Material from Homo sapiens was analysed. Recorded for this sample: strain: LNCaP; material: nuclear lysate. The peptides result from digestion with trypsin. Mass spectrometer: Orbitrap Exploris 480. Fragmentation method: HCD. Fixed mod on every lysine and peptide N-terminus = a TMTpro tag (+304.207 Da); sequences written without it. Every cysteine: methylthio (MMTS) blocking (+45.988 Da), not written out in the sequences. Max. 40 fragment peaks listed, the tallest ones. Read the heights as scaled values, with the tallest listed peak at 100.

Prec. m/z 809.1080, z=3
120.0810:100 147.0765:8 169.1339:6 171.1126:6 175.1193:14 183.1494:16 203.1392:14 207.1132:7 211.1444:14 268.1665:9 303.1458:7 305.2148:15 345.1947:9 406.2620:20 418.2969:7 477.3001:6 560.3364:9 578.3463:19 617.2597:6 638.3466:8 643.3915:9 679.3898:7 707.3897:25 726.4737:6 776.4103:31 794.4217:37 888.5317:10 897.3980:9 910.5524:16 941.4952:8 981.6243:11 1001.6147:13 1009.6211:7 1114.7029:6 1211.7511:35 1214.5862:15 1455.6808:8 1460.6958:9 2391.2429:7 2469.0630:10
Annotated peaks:
- 120.0810: immonium F
- 171.1126: internal-VA
- 183.1494: internal-PI-CO
- 203.1392: y2
- 211.1444: internal-PI
- 268.1665: internal-PVA
- 305.2148: whole tag
- 406.2620: b1
- 477.3001: b2
- 560.3364: b3-H2O
- 578.3463: b3
- 643.3915: internal-PILYR
- 679.3898: a4
- 707.3897: b4
- 776.4103: b5-H2O
- 794.4217: b5
- 888.5317: y8
- 941.4952: b6
- 1001.6147: y9
- 1114.7029: y10
- 1211.7511: y11
- 1214.5862: b9
Peptide: TATESFASDPILYRPVAVAL
How sure: 0.99
Intensity explained: 73%
Source protein: Pyruvate kinase PKM (PKM, P14618)
Protein's organism: Homo sapiens